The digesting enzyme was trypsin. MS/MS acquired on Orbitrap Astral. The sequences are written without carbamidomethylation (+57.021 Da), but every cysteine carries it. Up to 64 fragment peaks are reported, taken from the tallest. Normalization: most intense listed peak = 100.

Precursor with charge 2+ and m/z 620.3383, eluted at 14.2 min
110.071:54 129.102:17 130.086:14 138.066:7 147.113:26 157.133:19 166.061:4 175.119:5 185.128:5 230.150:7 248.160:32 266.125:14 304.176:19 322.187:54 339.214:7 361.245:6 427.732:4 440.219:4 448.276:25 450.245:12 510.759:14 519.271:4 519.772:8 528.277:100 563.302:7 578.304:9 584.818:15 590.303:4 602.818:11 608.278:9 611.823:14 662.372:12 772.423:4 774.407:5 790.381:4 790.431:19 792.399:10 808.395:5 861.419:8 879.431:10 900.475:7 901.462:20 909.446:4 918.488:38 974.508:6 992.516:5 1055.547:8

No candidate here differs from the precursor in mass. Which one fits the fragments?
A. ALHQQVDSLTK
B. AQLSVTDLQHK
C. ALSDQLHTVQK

Choice A (ALHQQVDSLTK).

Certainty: 0.99
Explained peaks:
immonium H: 110.07
y1-H2O: 129.10
y1-NH3: 130.09
y1: 147.11
a2: 157.13
b2: 185.13
y2-H2O: 230.15
y2: 248.16
internal HQ: 266.13
b3-H2O: 304.18
b3: 322.19
y3: 361.25
b8^2: 440.22
y4: 448.28
b4: 450.25
y9-H2O^2: 519.27
y9^2: 528.28
y5: 563.30
b5: 578.30
y10^2: 584.82
parent-NH3^2: 611.82
y6: 662.37
y7-H2O: 772.42
y7: 790.43
b7: 792.40
b8-H2O: 861.42
b8: 879.43
y8-H2O: 900.48
y8-NH3: 901.46
y8: 918.49
b9-H2O: 974.51
b9: 992.52
y9: 1055.55